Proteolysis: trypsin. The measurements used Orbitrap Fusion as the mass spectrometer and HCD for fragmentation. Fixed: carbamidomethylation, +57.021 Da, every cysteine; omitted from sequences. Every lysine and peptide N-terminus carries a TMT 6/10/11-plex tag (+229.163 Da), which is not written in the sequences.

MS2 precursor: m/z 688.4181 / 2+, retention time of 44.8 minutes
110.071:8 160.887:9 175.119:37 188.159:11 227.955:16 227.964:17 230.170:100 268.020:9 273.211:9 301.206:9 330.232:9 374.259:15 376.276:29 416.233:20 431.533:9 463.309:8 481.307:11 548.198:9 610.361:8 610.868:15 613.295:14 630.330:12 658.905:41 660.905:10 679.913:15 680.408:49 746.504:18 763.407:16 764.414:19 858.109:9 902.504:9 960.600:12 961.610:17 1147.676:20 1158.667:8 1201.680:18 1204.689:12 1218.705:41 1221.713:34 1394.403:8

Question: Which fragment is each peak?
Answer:
175.119	y(1) +R
746.504	y(4) +LTK
960.600	y(6) +VD
301.206	b(1) +A
416.233	b(2) +D
630.330	b(4) +VD
273.211	a(1)
679.913	precursor-NH3 2+
230.170	cleaved tag

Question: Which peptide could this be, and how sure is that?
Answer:
1. ADVDLTKR - fairly confident

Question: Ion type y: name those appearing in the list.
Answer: y1, y4 and y6.

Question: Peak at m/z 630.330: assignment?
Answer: At m/z 630.330: b(4), corresponding to the first 4 residues (ADVD), charge 1+.

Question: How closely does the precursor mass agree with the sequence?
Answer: The calculated m/z comes out at 688.4191, for an error of -1.5 ppm.